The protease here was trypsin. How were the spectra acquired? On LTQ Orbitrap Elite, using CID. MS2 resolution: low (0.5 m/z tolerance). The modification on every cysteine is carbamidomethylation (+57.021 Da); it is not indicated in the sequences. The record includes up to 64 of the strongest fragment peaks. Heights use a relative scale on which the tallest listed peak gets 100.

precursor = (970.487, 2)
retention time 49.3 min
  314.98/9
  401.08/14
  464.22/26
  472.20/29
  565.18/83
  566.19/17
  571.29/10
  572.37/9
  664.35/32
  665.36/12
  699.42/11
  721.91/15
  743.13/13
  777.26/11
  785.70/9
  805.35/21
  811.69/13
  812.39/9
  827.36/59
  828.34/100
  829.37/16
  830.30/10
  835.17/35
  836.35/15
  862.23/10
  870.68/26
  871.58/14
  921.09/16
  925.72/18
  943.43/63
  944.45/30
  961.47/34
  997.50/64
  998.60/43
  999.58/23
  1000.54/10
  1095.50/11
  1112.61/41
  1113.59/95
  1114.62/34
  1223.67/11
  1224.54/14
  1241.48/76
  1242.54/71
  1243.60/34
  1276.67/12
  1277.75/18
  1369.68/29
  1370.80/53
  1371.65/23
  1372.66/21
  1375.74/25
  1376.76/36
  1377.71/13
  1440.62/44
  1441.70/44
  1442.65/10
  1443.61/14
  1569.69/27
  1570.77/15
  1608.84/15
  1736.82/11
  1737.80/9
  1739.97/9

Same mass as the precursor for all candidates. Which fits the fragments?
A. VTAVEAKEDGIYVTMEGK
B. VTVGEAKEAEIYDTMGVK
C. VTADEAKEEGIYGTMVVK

Which one? A, VTAVEAKEDGIYVTMEGK. Series b and y, matched ions: 25 for A, 3 for B and 6 for C.

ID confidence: 0.99
Identified fragments: 464.22: y4; 472.20: a5; 565.18: y5; 566.19: y5 isotope; 571.29: b6; 664.35: y6; 665.36: y6 isotope; 699.42: b7; 827.36: y7; 828.34: b8; 829.37: b8 isotope; 835.17: y15++; 870.68: y16++; 921.09: y17++; 943.43: b9; 944.45: b9 isotope; 961.47: parent-H2O++; 997.50: y9; 998.60: y9 isotope; 1095.50: b11-H2O or y10-NH3; 1112.61: y10; 1113.59: b11; 1114.62: b11 isotope; 1224.54: y11-NH3; 1241.48: y11; 1242.54: y11 isotope; 1276.67: b12; 1369.68: y12; 1375.74: b13; 1440.62: y13; 1441.70: y13 isotope; 1569.69: y14; 1570.77: y14 isotope; 1736.82: b16; 1737.80: b16 isotope